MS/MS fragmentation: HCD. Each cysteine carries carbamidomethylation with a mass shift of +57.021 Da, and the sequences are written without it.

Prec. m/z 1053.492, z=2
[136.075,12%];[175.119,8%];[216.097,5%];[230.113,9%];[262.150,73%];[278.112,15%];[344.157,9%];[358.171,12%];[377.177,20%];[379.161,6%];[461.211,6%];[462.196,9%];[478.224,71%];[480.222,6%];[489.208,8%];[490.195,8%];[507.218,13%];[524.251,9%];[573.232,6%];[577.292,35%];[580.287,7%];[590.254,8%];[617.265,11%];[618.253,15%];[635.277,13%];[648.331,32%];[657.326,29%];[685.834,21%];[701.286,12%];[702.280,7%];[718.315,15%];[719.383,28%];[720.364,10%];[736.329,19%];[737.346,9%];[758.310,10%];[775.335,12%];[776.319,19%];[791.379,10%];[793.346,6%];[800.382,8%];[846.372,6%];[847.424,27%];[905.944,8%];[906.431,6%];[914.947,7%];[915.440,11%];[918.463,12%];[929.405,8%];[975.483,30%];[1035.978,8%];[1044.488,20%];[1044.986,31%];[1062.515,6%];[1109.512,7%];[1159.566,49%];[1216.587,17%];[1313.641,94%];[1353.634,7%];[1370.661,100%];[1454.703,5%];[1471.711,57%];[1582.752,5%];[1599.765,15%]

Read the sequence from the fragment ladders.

For the precursor at m/z 1053.492 in charge state 2+, the neutral mass is 2104.969 Da.

y series from the C-terminal end, starting value H2O + H+ (19.018):
y1 175.119: +156.101 = R
y2 262.150: +87.031 = S
y3 377.177: +115.027 = D
y4 478.224: +101.047 = T
y5 577.292: +99.068 = V
y6 648.331: +71.039 = A
y8 847.424: +199.093 = maybe A + Q; order not shown
y9 918.463: +71.039 = A
y10 975.483: +57.020 = G
y11 1062.515: +87.032 = S
y12 1159.566: +97.051 = P
y13 1216.587: +57.021 = G
y14 1313.641: +97.054 = P
y15 1370.661: +57.020 = G
y16 1471.711: +101.050 = T
y17 1599.765: +128.054 = Q
Whole peptide (MH+) minus the last y ion: 506.21 = a gap, not read here

b ladder as read from the N-terminus, with a proton (1.007) as the base:
b2 278.112: +277.105 = maybe N + Y; order not shown
b3 379.161: +101.049 = T
b? 507.218: +128.057 = maybe Q, or A + G; order not shown
b? 635.277: +128.059 = Q
b? 736.329: +101.052 = T
b? 793.346: +57.017 = G

From these steps alone: [gap 277.105]T[gap 128.057]QTGPGPSGA[gap 199.093]AVTDSR.

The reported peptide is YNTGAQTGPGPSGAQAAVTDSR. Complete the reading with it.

277.105: YN, 277.106 by calculation
128.057: GA, 128.059 by calculation
199.093: QA, 199.096 by calculation
Its calculated mass is 2104.977 Da, and the precursor gives 2104.969.

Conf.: firm, 99%
Peak annotations: 136.075 = imm(Y), 175.119 = y1, 216.097 = int NT, 230.113 = int QT, 262.150 = y2, 278.112 = b2, 344.157 = int NTGA, 358.171 = int TGAQ, 377.177 = y3, 379.161 = b3, 478.224 = y4, 489.208 = b5-H2O, 490.195 = b5-NH3, 507.218 = b5, 577.292 = y5, 580.287 = y12^2+, 617.265 = b6-H2O, 618.253 = b6-NH3, 635.277 = b6, 648.331 = y6, 657.326 = y14^2+, 685.834 = y15^2+, 718.315 = b7-H2O, 736.329 = b7, 775.335 = b8-H2O, 776.319 = b8-NH3, 791.379 = y17-H2O^2+, 793.346 = b8, 800.382 = y17^2+, 847.424 = y8, 905.944 = y20-H2O^2+, 906.431 = y20-NH3^2+, 914.947 = y20^2+, 918.463 = y9, 929.405 = b10-H2O, 975.483 = y10, 1044.986 = p-NH3^2+, 1062.515 = y11, 1159.566 = y12, 1216.587 = y13, 1313.641 = y14, 1353.634 = y15-NH3, 1370.661 = y15, 1471.711 = y16, 1582.752 = y17-NH3, 1599.765 = y17